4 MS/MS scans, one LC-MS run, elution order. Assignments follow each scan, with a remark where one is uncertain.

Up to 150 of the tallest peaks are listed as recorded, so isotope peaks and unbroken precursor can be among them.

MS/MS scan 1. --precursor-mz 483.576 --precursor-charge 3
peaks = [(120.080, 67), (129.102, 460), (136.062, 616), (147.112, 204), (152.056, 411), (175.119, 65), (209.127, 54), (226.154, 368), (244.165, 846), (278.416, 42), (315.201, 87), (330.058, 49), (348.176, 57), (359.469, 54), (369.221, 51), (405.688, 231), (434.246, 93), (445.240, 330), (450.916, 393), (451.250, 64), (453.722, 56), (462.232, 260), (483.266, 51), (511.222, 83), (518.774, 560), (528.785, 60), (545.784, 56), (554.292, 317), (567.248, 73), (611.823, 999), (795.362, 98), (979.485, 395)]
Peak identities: y1-H2O 129.102, y1 147.112, b2-NH3 209.127, b2 226.154, y2 244.165, y3 315.201, b6-H3PO4²⁺ 348.176, b7-H3PO4²⁺ 405.688, prec-H3PO4³⁺ 450.916, prec-H3PO4³⁺+i 451.250, b8-H3PO4²⁺ 462.232, b8²⁺ 511.222, b9-H3PO4²⁺ 518.774, y9²⁺ 528.785, b10-H3PO4²⁺ 554.292, y11-H3PO4²⁺ 611.823
Plausible peptides:
- KPS[+79.9663]REDDLLAPK, almost certain, 99%
Species: Homo sapiens
Order not fixed by the main ion series: K1-P2, R4-L8

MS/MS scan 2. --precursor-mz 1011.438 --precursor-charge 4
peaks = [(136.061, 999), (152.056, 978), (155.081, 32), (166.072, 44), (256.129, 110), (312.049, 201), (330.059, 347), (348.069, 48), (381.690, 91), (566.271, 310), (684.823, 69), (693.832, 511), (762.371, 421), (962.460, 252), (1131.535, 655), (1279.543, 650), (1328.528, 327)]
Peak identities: int(PGT) 256.129, y7²⁺ 381.690, y11²⁺ 566.271, y14-H2O²⁺ 684.823, y14²⁺ 693.832, y7 762.371, y11 1131.535
Plausible peptides:
- TRGS[+79.9663]ETDGRDQTIALEEC[+57.0215]NQEGEPGTPANSPSSTSQR, less likely, 20%
- TRGSETDGRDQT[+79.9663]IALEEC[+57.0215]NQEGEPGTPANSPSSTSQR, less likely, 15%
- T[+79.9663]RGSETDGRDQTIALEEC[+57.0215]NQEGEPGTPANSPSSTSQR, less likely, 10%
- TRGSET[+79.9663]DGRDQTIALEEC[+57.0215]NQEGEPGTPANSPSSTSQR, less likely, 10%

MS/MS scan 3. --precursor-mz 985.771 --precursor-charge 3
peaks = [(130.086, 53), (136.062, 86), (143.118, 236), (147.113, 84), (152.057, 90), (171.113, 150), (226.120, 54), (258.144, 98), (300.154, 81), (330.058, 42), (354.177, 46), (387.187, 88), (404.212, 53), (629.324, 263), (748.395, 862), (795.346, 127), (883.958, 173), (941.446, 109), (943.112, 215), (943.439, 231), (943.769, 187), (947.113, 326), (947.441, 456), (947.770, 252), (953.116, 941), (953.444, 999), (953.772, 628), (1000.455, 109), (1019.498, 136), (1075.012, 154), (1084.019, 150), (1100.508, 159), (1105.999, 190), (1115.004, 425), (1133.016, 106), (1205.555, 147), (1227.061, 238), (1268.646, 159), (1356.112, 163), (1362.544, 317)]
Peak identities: y1-NH3 130.086, a2 143.118, y1 147.113, b2 171.113, int(QP) 226.120, y2-H2O 258.144, b3 300.154, int(QPQ) 354.177, y3-NH3 387.187, y3 404.212, y5 629.324, y13²⁺ 748.395, b14-H3PO4²⁺ 795.346, y15²⁺ 883.958, prec-H3PO4³⁺ 953.116, prec-H3PO4³⁺+i 953.444, prec-H3PO4³⁺+2i 953.772, b18-H3PO4²⁺ 1000.455, y18-H3PO4²⁺ 1019.498, y19-H3PO4²⁺ 1084.019, b20-H3PO4²⁺ 1115.004, y19²⁺ 1133.016, y11 1268.646, b24-H3PO4²⁺ 1356.112, b12-H3PO4 1362.544
Plausible peptides:
- GIEFEDES[+79.9663]SDRDARPALETQPQQEK, about even, 45%
- GIEFEDESS[+79.9663]DRDARPALETQPQQEK, about even, 45%
Species: Homo sapiens

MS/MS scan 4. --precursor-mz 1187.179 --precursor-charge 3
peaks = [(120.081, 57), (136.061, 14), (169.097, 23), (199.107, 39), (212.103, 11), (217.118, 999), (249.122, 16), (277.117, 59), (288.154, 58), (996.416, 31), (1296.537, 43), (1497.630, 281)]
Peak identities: imm(F) 120.081, int(AP) 169.097, y2-H2O 199.107, int(NP) 212.103, y2 217.118, int(FT) 249.122, int(FE) 277.117, y3 288.154, b10 996.416, b14 1296.537, b16 1497.630
Plausible peptides:
- HSQEQGSGGQASAASNPPSFFTT[+79.9663]PTSDGAFELAPT, less likely, 25%
- HSQEQGSGGQASAASNPPSFFTTPTS[+79.9663]DGAFELAPT, less likely, 10%
- HSQEQGSGGQASAASNPPS[+79.9663]FFTTPTSDGAFELAPT, less likely, 10%
- HSQEQGSGGQASAASNPPSFFT[+79.9663]TPTSDGAFELAPT, less likely, 5%

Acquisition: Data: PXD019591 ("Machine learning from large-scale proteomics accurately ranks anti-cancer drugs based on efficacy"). Sample from Homo sapiens. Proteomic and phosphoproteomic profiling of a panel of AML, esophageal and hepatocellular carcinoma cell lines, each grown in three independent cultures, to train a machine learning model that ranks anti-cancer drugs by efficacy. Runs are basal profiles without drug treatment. Sample conditions: material: cancer cell line. The peptides come from proteins digested with trypsin. Spectra were acquired on Q Exactive Plus.